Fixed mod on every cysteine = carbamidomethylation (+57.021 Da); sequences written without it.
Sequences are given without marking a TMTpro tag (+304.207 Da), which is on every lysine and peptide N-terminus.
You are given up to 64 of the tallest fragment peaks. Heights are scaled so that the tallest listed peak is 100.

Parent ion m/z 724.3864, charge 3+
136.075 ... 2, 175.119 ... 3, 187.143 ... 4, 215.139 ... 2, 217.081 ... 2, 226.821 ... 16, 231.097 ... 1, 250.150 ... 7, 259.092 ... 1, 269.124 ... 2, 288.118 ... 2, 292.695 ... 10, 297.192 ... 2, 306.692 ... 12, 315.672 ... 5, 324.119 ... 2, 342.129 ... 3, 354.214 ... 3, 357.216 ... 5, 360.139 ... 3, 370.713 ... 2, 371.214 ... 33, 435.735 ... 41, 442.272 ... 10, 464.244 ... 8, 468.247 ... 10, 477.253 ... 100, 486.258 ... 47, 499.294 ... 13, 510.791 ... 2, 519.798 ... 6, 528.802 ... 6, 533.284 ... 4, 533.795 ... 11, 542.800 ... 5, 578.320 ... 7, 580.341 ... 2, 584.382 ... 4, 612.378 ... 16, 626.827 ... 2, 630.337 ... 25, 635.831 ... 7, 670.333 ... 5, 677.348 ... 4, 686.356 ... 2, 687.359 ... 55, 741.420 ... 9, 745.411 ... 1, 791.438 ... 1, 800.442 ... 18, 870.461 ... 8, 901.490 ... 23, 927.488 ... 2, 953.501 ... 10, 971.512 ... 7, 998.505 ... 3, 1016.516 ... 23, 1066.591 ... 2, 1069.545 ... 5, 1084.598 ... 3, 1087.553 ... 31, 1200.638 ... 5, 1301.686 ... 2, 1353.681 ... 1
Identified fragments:
175.119 y1
533.284 y5
630.337 y6
315.672 y6^2+
687.359 y7
800.442 y8
901.490 y9
1016.516 y10
1087.553 y11
1200.638 y12
1301.686 y13
442.272 b1
499.294 b2
250.150 b2^2+
612.378 b3
306.692 b3^2+
741.420 b4
371.214 b4^2+
870.461 b5
435.735 b5^2+
971.512 b6
486.258 b6^2+
1084.598 b7
542.800 b7^2+
578.320 b8^2+
635.831 b9^2+
686.356 b10^2+
670.333 y7-17
998.505 y10-18
1069.545 y11-18
953.501 b6-18
477.253 b6-18^2+
1066.591 b7-18
533.795 b7-18^2+
626.827 b9-18^2+
677.348 b10-18^2+
584.382 a3
187.143 internal TI-28
215.139 internal TI
217.081 internal DT
231.097 internal Q[Deamidated]T
259.092 internal EQ[Deamidated]
269.124 internal GPGG
288.118 internal ADT
342.129 internal EQ[Deamidated]T-18
360.139 internal EQ[Deamidated]T
Putative peptide: HGLEQ[Deamidated]TIADTLGPGGIMR [99%]
Mods: deamidation on Q5
Formula: C87[13C]7H156N24[15N]2O30S
Monoisotopic mass: 2170.1377 Da
Precursor mass error: -0.1 ppm
Explained intensity: 88%
Backbone bonds with an ion: 14 of 17
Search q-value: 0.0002

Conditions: The proteins were cleaved with trypsin. Instrument of acquisition: Orbitrap Fusion Lumos.